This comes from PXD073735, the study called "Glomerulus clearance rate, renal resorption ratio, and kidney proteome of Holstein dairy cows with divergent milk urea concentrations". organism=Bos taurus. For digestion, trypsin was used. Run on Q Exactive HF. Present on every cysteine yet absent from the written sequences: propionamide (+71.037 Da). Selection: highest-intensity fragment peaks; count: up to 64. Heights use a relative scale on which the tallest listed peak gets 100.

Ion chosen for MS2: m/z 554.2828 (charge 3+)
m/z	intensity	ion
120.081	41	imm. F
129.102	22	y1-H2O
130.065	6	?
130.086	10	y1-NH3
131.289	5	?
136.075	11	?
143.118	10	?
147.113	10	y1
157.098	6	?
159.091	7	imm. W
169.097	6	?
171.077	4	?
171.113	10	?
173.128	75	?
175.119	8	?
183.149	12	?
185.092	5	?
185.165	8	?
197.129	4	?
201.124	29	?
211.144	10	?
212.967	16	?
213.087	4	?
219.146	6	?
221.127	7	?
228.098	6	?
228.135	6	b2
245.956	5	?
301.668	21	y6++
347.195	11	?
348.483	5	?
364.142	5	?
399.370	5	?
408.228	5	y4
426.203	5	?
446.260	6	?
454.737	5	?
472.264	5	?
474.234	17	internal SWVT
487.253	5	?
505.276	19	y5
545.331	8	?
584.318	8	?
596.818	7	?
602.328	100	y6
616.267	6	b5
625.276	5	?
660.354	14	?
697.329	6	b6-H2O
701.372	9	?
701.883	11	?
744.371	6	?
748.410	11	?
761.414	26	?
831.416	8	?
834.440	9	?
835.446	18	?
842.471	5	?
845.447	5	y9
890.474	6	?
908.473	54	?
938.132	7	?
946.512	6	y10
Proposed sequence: VQDSWVTSGVPPGFGK [0.99]
Elemental formula: C76H113N19O23; Backbone bonds with an ion: 8 of 15; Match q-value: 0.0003; Protein match: Dimethylglycine dehydrogenase (DMGDH, F1MDJ6); Protein's organism: Bos taurus; Residues the ladder does not order: V1-Q2, D3-W5, S8-V10, G13-G15
Probable second peptide in the scan: SLFTDVVAEK, 2+, precursor 554.80. Ions: 201.124 is b2 | 347.195 is y3 | 446.260 is y4 | 545.331 is y5 | 660.354 is y6 | 908.473 is y8